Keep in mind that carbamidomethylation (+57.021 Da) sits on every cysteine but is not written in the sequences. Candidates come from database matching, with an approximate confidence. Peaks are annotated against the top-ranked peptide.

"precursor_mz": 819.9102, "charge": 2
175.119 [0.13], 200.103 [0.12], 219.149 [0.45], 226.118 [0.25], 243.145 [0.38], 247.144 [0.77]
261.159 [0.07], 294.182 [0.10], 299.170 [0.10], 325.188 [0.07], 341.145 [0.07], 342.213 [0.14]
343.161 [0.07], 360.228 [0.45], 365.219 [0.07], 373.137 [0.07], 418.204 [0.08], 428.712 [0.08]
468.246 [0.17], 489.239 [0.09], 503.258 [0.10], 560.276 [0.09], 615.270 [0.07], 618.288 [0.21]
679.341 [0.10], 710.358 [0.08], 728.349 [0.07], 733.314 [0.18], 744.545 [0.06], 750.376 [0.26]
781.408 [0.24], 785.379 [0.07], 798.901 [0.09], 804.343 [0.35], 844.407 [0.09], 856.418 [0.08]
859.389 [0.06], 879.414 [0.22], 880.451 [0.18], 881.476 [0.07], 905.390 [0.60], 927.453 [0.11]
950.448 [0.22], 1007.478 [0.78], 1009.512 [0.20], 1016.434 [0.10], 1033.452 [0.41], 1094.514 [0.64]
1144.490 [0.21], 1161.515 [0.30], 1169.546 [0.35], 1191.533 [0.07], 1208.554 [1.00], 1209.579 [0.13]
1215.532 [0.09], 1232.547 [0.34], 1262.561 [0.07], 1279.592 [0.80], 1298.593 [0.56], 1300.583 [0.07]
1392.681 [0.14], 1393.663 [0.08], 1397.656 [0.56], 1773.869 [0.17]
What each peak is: 1208.55: y12, 1279.59: y13, 1007.48: y10, 247.14: b2, 1094.51: y11, 219.15: a2, 360.23: b3, 750.38: y7, 879.41: y8, 1392.68: y14, 299.17: internal LAN, 294.18: y2, 679.34: y6, 261.16: internal FL, 1262.56: y13-NH3, 1191.53: y12-NH3, 365.22: y3
Leading candidate: VFLANSGAEANEAAFK
Posterior probability: 0.99
Also possible: none
Formula: C73H111N19O24
Theoretical neutral mass: 1637.8049 Da
Precursor error: +0.6 ppm
Share of listed intensity explained: 42%
Cleavages seen: 10 of 15
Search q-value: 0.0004
Order taken from the database: V1-F2, G7-A8, N11-A13, F15-K16

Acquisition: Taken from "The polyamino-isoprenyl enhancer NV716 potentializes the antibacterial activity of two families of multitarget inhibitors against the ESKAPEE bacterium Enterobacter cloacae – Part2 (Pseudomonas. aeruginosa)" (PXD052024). In terms of species, the sample is from Pseudomonas aeruginosa BWHPSA046. Sample details: strain: PAO1; material: total cell lysate; extract: streptavidin enrichment of desthiobiotin-clicked proteins. Proteins were subjected to digestion with trypsin. The mass spectrometer was Q Exactive Plus. Note that fragments of known charge are reported as if singly charged.